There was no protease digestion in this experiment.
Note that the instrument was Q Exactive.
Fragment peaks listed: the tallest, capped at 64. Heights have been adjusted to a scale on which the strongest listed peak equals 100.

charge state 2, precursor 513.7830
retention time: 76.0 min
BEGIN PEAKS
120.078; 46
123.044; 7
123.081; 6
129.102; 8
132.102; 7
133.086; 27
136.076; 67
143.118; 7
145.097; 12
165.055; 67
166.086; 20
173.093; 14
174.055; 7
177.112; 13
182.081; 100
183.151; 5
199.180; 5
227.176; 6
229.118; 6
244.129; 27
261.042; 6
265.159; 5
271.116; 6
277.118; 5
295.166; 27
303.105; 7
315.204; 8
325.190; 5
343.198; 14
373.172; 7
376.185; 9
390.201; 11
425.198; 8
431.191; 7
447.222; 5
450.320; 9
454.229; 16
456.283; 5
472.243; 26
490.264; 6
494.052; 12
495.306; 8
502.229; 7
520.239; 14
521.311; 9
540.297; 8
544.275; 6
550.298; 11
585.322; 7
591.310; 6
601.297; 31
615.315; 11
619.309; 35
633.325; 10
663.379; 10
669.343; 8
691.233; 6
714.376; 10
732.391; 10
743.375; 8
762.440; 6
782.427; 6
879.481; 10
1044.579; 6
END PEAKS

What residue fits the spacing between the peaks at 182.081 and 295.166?
The residue matching the gap of 113.085 is leucine or isoleucine (L/I), residue mass 113.084.

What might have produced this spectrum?
- TAAVEFLLY (almost certain)

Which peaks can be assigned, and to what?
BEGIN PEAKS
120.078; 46 unassigned
123.044; 7 unassigned
123.081; 6 unassigned
129.102; 8 unassigned
132.102; 7 unassigned
133.086; 27 unassigned
136.076; 67 immonium Y
143.118; 7 unassigned
145.097; 12 a2
165.055; 67 unassigned
166.086; 20 unassigned
173.093; 14 b2
174.055; 7 unassigned
177.112; 13 unassigned
182.081; 100 y1
183.151; 5 unassigned
199.180; 5 internal LL-CO
227.176; 6 internal LL
229.118; 6 internal VE
244.129; 27 b3
261.042; 6 unassigned
265.159; 5 unassigned
271.116; 6 unassigned
277.118; 5 internal EF
295.166; 27 y2
303.105; 7 unassigned
315.204; 8 a4
325.190; 5 b4-H2O
343.198; 14 b4
373.172; 7 unassigned
376.185; 9 internal VEF
390.201; 11 internal EFL
425.198; 8 unassigned
431.191; 7 unassigned
447.222; 5 internal AVEF
450.320; 9 unassigned
454.229; 16 b5-H2O
456.283; 5 unassigned
472.243; 26 b5
490.264; 6 unassigned
494.052; 12 unassigned
495.306; 8 unassigned
502.229; 7 unassigned
520.239; 14 unassigned
521.311; 9 unassigned
540.297; 8 unassigned
544.275; 6 unassigned
550.298; 11 unassigned
585.322; 7 unassigned
591.310; 6 a6
601.297; 31 b6-H2O
615.315; 11 unassigned
619.309; 35 b6
633.325; 10 unassigned
663.379; 10 unassigned
669.343; 8 unassigned
691.233; 6 unassigned
714.376; 10 b7-H2O
732.391; 10 b7
743.375; 8 unassigned
762.440; 6 unassigned
782.427; 6 unassigned
879.481; 10 unassigned
1044.579; 6 unassigned
END PEAKS

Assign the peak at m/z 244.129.
m/z 244.129 is identified as b3, representing the first 3 residues (TAA), charge 1+.

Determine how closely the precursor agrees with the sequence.
+7.9 ppm, based on a calculated m/z of 513.7790.